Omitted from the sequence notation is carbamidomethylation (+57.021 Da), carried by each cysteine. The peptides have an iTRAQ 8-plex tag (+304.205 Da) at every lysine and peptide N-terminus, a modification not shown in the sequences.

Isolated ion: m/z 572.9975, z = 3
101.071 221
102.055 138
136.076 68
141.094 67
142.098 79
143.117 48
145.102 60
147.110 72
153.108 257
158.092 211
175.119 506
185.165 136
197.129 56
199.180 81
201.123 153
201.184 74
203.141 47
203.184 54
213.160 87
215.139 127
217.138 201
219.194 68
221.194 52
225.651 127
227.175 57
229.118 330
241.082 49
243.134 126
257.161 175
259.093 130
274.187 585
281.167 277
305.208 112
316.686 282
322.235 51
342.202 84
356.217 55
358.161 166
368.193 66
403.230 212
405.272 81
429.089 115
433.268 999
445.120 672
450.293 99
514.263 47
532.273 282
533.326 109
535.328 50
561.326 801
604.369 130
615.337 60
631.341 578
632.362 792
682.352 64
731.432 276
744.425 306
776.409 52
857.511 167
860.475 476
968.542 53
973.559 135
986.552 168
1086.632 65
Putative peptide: QQAVELLVEEVR, near certain
Monoisotopic mass: 1715.9725 Da
Matched intensity: 75%
Cleavages seen: 11 of 11
Ion assignments:
101.071 221 Q immonium
102.055 138 E immonium
136.076 68 ?
141.094 67 ?
142.098 79 ?
143.117 48 ?
145.102 60 ?
147.110 72 ?
153.108 257 ?
158.092 211 y1-NH3
175.119 506 y1
185.165 136 LV-CO internal
197.129 56 ?
199.180 81 LL-CO internal
201.123 153 VE-CO internal
201.184 74 ?
203.141 47 ?
203.184 54 ?
213.160 87 LV internal
215.139 127 EL-CO internal
217.138 201 ?
219.194 68 ?
221.194 52 ?
225.651 127 ?
227.175 57 LL internal
229.118 330 VE internal
241.082 49 EE-H2O internal
243.134 126 EL internal
257.161 175 y2-NH3
259.093 130 EE internal
274.187 585 y2
281.167 277 ?
305.208 112 tag ion
316.686 282 ?
322.235 51 ?
342.202 84 VEL internal
356.217 55 ELL internal
358.161 166 VEE internal
368.193 66 ?
403.230 212 y3
405.272 81 a1
429.089 115 ?
433.268 999 b1
445.120 672 ?
450.293 99 ?
514.263 47 y4-H2O
532.273 282 y4
533.326 109 a2
535.328 50 ?
561.326 801 b2
604.369 130 a3
615.337 60 b3-NH3
631.341 578 y5
632.362 792 b3
682.352 64 ?
731.432 276 b4
744.425 306 y6
776.409 52 ?
857.511 167 y7
860.475 476 b5
968.542 53 y8-H2O
973.559 135 b6
986.552 168 y8
1086.632 65 b7

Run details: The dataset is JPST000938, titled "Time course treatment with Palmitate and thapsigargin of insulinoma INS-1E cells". The sample derives from Rattus rattus. Experimental condition: material: INS-1E insulinoma cells; strain: INS-1E. Proteins were digested with trypsin. Instrument: LTQ Orbitrap Velos (fragmentation by HCD).